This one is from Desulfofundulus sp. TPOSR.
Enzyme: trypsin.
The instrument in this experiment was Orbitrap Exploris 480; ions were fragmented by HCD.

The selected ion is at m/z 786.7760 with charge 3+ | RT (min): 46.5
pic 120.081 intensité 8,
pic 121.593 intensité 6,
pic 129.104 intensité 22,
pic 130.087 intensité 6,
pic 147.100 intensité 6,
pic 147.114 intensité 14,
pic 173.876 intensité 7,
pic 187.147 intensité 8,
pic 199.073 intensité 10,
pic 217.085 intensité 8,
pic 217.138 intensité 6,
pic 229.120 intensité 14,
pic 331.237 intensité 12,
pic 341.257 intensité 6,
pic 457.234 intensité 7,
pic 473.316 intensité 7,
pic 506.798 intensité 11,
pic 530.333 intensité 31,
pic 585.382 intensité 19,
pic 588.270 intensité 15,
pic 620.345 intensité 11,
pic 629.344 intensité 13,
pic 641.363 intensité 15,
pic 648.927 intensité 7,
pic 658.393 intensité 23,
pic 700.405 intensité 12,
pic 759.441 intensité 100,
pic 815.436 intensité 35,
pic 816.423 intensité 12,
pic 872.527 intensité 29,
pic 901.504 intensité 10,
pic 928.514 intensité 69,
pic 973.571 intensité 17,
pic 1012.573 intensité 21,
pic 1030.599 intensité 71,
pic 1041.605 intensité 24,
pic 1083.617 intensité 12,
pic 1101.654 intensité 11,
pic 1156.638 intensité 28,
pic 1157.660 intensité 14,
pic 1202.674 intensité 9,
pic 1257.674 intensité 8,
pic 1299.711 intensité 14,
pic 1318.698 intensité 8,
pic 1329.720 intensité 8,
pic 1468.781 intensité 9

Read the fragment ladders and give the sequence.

The uncharged mass of the precursor at m/z 786.7760 (3+) is 2357.306 Da.

y fragments, read from the C-terminus, starting with one water and one proton (19.018):
y1 147.114: +128.096 = K
y3 331.237: +184.123 = maybe A + L/I; order not shown
y5 473.316: +142.079 = a mass that would fit A + A
y6 530.333: +57.017 = G
y7 658.393: +128.060 = Q
y8 759.441: +101.048 = T
y9 872.527: +113.086 = L/I
y10 973.571: +101.044 = T
y11 1030.599: +57.028 = G
y13 1202.674: +172.075 = maybe A + T; order not shown
MH+ - last y ion: 1155.64 = residues left unassigned

In the b series, reading runs from the N-terminus and begins at a proton (1.007):
b ion 341.257: +340.250 = residues left unassigned
b ion 585.382: +244.125 = maybe F + P, or L/I + M; order not shown
b ion 700.405: +115.023 = D
b ion 815.436: +115.031 = D
b ion 928.514: +113.078 = L/I
b ion 1041.605: +113.091 = L/I
b ion 1156.638: +115.033 = D
b ion 1257.674: +101.036 = T

Between the cleavages of b 1257.674 and y 1030.599, by the precursor mass: 71.05 = A

These singly charged ions give only part of the sequence: <340.250><244.125>DDLLDTAGTLTQG<142.079><184.123>K. I and L are not distinguished.

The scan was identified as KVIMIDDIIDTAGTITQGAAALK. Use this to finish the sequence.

KVI weighs 340.247, for the gap of 340.250.
MI weighs 244.125, for the gap of 244.125.
AA weighs 142.074, for the gap of 142.079.
AL weighs 184.121, for the gap of 184.123.
Calculated mass 2357.288 Da; observed 2357.306 Da.

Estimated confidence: very strong, 99%
Ions assigned:
y1-H2O+	129.104
y1-NH3+	130.087
y1+	147.114
DT-H2O internal	199.073
DT internal	217.085
ID internal	229.120
y3+	331.237
b3+	341.257
IDDI internal	457.234
y5+	473.316
y11-H2O++	506.798
y6+	530.333
b5+	585.382
b11-H2O++	620.345
b11++	629.344
y7-NH3+	641.363
y7+	658.393
b6+	700.405
y8+	759.441
b7+	815.436
y9+	872.527
b8+	928.514
y10+	973.571
y11-H2O+	1012.573
y11+	1030.599
b9+	1041.605
y12-H2O+	1083.617
b10+	1156.638
y13+	1202.674
b11+	1257.674
y14-H2O+	1299.711
b14-H2O+	1468.781